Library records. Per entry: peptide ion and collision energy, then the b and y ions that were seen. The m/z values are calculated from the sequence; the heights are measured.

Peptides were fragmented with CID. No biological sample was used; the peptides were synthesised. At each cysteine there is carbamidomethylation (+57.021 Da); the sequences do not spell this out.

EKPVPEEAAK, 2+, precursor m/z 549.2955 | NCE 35
mz 840.45 | height 100 | ann y8
mz 644.33 | height 24 | ann y6
mz 484.77 | height 7 | ann y9²⁺
mz 420.73 | height 6 | ann y8²⁺
mz 454.27 | height 4 | ann b4
mz 289.19 | height 3 | ann y3
mz 418.23 | height 3 | ann y4
mz 743.39 | height 3 | ann y7
mz 258.14 | height 2 | ann b2
mz 809.40 | height 2 | ann b7
mz 951.48 | height 2 | ann b9
mz 476.24 | height 1 | ann b9²⁺

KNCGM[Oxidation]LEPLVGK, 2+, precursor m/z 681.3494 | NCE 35
mz 849.36 | height 100 | ann b7
mz 720.32 | height 91 | ann b6
mz 1215.59 | height 51 | ann b11
mz 642.38 | height 50 | ann y6
mz 1233.60 | height 21 | ann y11
mz 959.52 | height 17 | ann y9
mz 607.23 | height 14 | ann b5
mz 608.30 | height 14 | ann b11²⁺
mz 513.34 | height 11 | ann y5
mz 480.27 | height 10 | ann y9²⁺
mz 473.71 | height 7 | ann b8²⁺
mz 360.66 | height 6 | ann b6²⁺
mz 617.30 | height 5 | ann y11²⁺
mz 460.20 | height 3 | ann b4
mz 378.24 | height 2 | ann y7²⁺
mz 243.15 | height 1 | ann b2

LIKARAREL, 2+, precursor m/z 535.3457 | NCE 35
mz 478.80 | height 100 | ann y8²⁺
mz 405.28 | height 10 | ann b7²⁺
mz 469.80 | height 9 | ann b8²⁺
mz 422.26 | height 4 | ann y7²⁺
mz 488.28 | height 3 | ann y4
mz 582.41 | height 2 | ann b5
mz 227.18 | height 1 | ann b2
mz 426.31 | height 1 | ann b4

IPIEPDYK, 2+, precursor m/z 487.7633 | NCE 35
mz 431.22 | height 100 | ann y7²⁺
mz 665.35 | height 74 | ann b6
mz 310.18 | height 72 | ann y2
mz 764.38 | height 14 | ann y6
mz 861.44 | height 7 | ann y7
mz 453.27 | height 6 | ann b4
mz 522.26 | height 6 | ann y4
mz 211.14 | height 5 | ann b2
mz 651.30 | height 5 | ann y5
mz 324.23 | height 2 | ann b3
mz 382.69 | height 1 | ann y6²⁺
mz 828.41 | height 1 | ann b7

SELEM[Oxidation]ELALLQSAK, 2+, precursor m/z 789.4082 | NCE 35
mz 546.32 | height 100 | ann y5
mz 659.41 | height 88 | ann y6
mz 730.45 | height 88 | ann y7
mz 1032.49 | height 65 | ann b9
mz 1145.58 | height 64 | ann b10
mz 433.24 | height 55 | ann y4
mz 681.37 | height 49 | ann y12²⁺
mz 919.41 | height 48 | ann b8
mz 1119.61 | height 45 | ann y10
mz 843.53 | height 38 | ann y8
mz 972.57 | height 34 | ann y9
mz 848.37 | height 31 | ann b7
mz 305.18 | height 28 | ann y3
mz 1273.63 | height 28 | ann b11
mz 1248.65 | height 25 | ann y11
mz 735.29 | height 16 | ann b6
mz 1361.73 | height 10 | ann y12
mz 606.24 | height 9 | ann b5
mz 624.83 | height 9 | ann y11²⁺
mz 459.21 | height 8 | ann b4
mz 560.31 | height 8 | ann y10²⁺
mz 1360.67 | height 7 | ann b12
mz 330.17 | height 5 | ann b3
mz 1431.70 | height 5 | ann b13
mz 745.89 | height 4 | ann y13²⁺

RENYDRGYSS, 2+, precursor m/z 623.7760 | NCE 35
mz 569.27 | height 100 | ann y5
mz 678.28 | height 91 | ann b5
mz 571.25 | height 38 | ann b9²⁺
mz 527.74 | height 34 | ann b8²⁺
mz 545.73 | height 30 | ann y9²⁺
mz 417.70 | height 25 | ann b6²⁺
mz 961.40 | height 21 | ann y8
mz 446.21 | height 20 | ann b7²⁺
mz 400.19 | height 12 | ann b3
mz 193.08 | height 9 | ann y2
mz 847.36 | height 9 | ann y7
mz 563.26 | height 5 | ann b4
mz 424.18 | height 4 | ann y7²⁺
mz 684.29 | height 4 | ann y6
mz 286.15 | height 2 | ann b2

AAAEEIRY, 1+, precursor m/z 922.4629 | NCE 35
mz 451.27 | height 100 | ann y3
mz 741.39 | height 78 | ann b7
mz 580.31 | height 58 | ann y4
mz 472.20 | height 22 | ann b5
mz 585.29 | height 15 | ann b6
mz 780.39 | height 12 | ann y6
mz 338.18 | height 7 | ann y2
mz 709.35 | height 6 | ann y5
mz 851.43 | height 5 | ann y7
mz 343.16 | height 4 | ann b4

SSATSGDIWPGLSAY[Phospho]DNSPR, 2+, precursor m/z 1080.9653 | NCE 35
mz 1256.53 | height 100 | ann y11
mz 1442.61 | height 25 | ann y12
mz 905.40 | height 21 | ann b9
mz 989.37 | height 16 | ann y8
mz 1159.48 | height 9 | ann y10
mz 1172.56 | height 8 | ann b12
mz 719.32 | height 5 | ann b8
mz 902.34 | height 5 | ann y7
mz 907.89 | height 5 | ann y16²⁺
mz 831.30 | height 3 | ann y6
mz 1059.47 | height 3 | ann b11
mz 1259.59 | height 3 | ann b13
mz 1555.69 | height 3 | ann y13
mz 473.25 | height 2 | ann y4
mz 588.27 | height 2 | ann y5
mz 721.81 | height 2 | ann y12²⁺
mz 958.41 | height 2 | ann y17²⁺
mz 1002.45 | height 2 | ann b10
mz 1037.45 | height 2 | ann y19²⁺
mz 1102.46 | height 2 | ann y9
mz 1330.63 | height 2 | ann b14
mz 606.24 | height 1 | ann b7
mz 778.35 | height 1 | ann y13²⁺
mz 864.37 | height 1 | ann y15²⁺
mz 1573.66 | height 1 | ann b15
mz 1727.74 | height 1 | ann y15
mz 1889.76 | height 1 | ann b18

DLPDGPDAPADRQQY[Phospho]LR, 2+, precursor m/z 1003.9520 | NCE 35
mz 946.44 | height 100 | ann y16²⁺
mz 783.86 | height 91 | ann y13²⁺
mz 649.31 | height 59 | ann y10²⁺
mz 889.90 | height 42 | ann y15²⁺
mz 1297.60 | height 30 | ann y10
mz 943.45 | height 23 | ann y6
mz 841.37 | height 20 | ann y14²⁺
mz 706.82 | height 10 | ann y11²⁺
mz 1226.57 | height 9 | ann y9
mz 613.79 | height 6 | ann y9²⁺
mz 710.30 | height 4 | ann b7
mz 781.34 | height 4 | ann b8
mz 1064.45 | height 4 | ann b11
mz 595.27 | height 3 | ann b6
mz 565.26 | height 2 | ann y8²⁺
mz 755.35 | height 2 | ann y12²⁺
mz 949.43 | height 2 | ann b10
mz 1058.48 | height 2 | ann y7
mz 1220.55 | height 2 | ann b12
mz 1832.79 | height 2 | ann b16
mz 531.23 | height 1 | ann y3
mz 610.78 | height 1 | ann b12²⁺
mz 659.29 | height 1 | ann y4
mz 860.35 | height 1 | ann b15²⁺
mz 1129.52 | height 1 | ann y8
mz 1348.61 | height 1 | ann b13

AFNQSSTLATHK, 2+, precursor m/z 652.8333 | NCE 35
mz 543.78 | height 100 | ann y10²⁺
mz 844.45 | height 96 | ann y8
mz 635.28 | height 51 | ann b6
mz 757.42 | height 51 | ann y7
mz 456.26 | height 28 | ann y4
mz 972.51 | height 27 | ann y9
mz 617.31 | height 25 | ann y11²⁺
mz 1086.55 | height 24 | ann y10
mz 385.22 | height 21 | ann y3
mz 670.39 | height 19 | ann y6
mz 569.34 | height 15 | ann y5
mz 548.25 | height 11 | ann b5
mz 1158.55 | height 11 | ann b11
mz 461.21 | height 10 | ann b4
mz 284.17 | height 9 | ann y2
mz 333.16 | height 8 | ann b3
mz 219.11 | height 6 | ann b2
mz 920.45 | height 6 | ann b9
mz 849.41 | height 5 | ann b8
mz 486.76 | height 4 | ann y9²⁺
mz 1021.49 | height 3 | ann b10
mz 579.78 | height 2 | ann b11²⁺
mz 736.33 | height 2 | ann b7
mz 422.73 | height 1 | ann y8²⁺

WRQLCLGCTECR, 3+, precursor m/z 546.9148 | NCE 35
mz 537.75 | height 100 | ann b8²⁺
mz 528.21 | height 63 | ann y8²⁺
mz 782.29 | height 53 | ann y6
mz 565.24 | height 40 | ann y4
mz 725.27 | height 32 | ann y5
mz 457.74 | height 31 | ann b7²⁺
mz 448.19 | height 29 | ann y7²⁺
mz 429.23 | height 25 | ann b6²⁺
mz 363.14 | height 24 | ann y5²⁺
mz 372.68 | height 21 | ann b5²⁺
mz 464.19 | height 21 | ann y3
mz 588.28 | height 21 | ann b9²⁺
mz 471.25 | height 18 | ann b3
mz 652.80 | height 18 | ann b10²⁺
mz 857.45 | height 16 | ann b6
mz 584.33 | height 13 | ann b4
mz 744.36 | height 13 | ann b5
mz 895.38 | height 13 | ann y7
mz 726.83 | height 12 | ann y11²⁺
mz 391.65 | height 10 | ann y6²⁺
mz 335.15 | height 9 | ann y2
mz 914.47 | height 9 | ann b7
mz 175.12 | height 7 | ann y1
mz 732.81 | height 7 | ann b11²⁺
mz 648.78 | height 6 | ann y10²⁺
mz 343.19 | height 4 | ann b2
mz 283.12 | height 3 | ann y4²⁺
mz 292.67 | height 3 | ann b4²⁺
mz 1074.50 | height 3 | ann b8

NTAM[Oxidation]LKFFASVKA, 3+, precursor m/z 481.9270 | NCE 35
mz 614.84 | height 100 | ann y11²⁺
mz 579.32 | height 39 | ann y10²⁺
mz 404.25 | height 30 | ann y4
mz 385.22 | height 22 | ann y7²⁺
mz 411.71 | height 22 | ann b7²⁺
mz 622.36 | height 17 | ann y6
mz 216.10 | height 15 | ann b2
mz 449.26 | height 15 | ann y8²⁺
mz 434.17 | height 13 | ann b4
mz 665.37 | height 13 | ann y12²⁺
mz 677.86 | height 13 | ann b12²⁺
mz 769.42 | height 11 | ann y7
mz 564.28 | height 9 | ann b10²⁺
mz 311.68 | height 7 | ann y6²⁺
mz 317.22 | height 7 | ann y3
mz 505.81 | height 7 | ann y9²⁺
mz 520.77 | height 7 | ann b9²⁺
mz 547.25 | height 7 | ann b5
mz 613.82 | height 7 | ann b11²⁺
mz 202.63 | height 4 | ann y4²⁺
mz 218.15 | height 4 | ann y2
mz 338.18 | height 4 | ann b6²⁺
mz 675.35 | height 4 | ann b6
mz 822.42 | height 4 | ann b7
mz 287.14 | height 2 | ann b3

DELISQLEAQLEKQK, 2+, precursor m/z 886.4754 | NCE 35
mz 1301.71 | height 100 | ann y11
mz 973.53 | height 60 | ann y8
mz 844.49 | height 58 | ann y7
mz 1086.62 | height 57 | ann y9
mz 828.96 | height 46 | ann y14²⁺
mz 651.36 | height 42 | ann y11²⁺
mz 764.44 | height 39 | ann y13²⁺
mz 707.90 | height 30 | ann y12²⁺
mz 358.16 | height 29 | ann b3
mz 1214.67 | height 21 | ann y10
mz 645.39 | height 19 | ann y5
mz 403.27 | height 14 | ann y3
mz 773.45 | height 14 | ann y6
mz 799.42 | height 14 | ann b7
mz 1414.79 | height 13 | ann y12
mz 532.31 | height 12 | ann y4
mz 1240.64 | height 12 | ann b11
mz 471.24 | height 9 | ann b4
mz 999.50 | height 9 | ann b9
mz 1369.68 | height 9 | ann b12
mz 928.46 | height 8 | ann b8
mz 1127.56 | height 8 | ann b10
mz 1625.84 | height 8 | ann b14
mz 686.34 | height 7 | ann b6
mz 275.17 | height 4 | ann y2
mz 558.28 | height 3 | ann b5
mz 607.84 | height 3 | ann y10²⁺
mz 813.42 | height 3 | ann b14²⁺
mz 543.81 | height 2 | ann y9²⁺
mz 1497.78 | height 2 | ann b13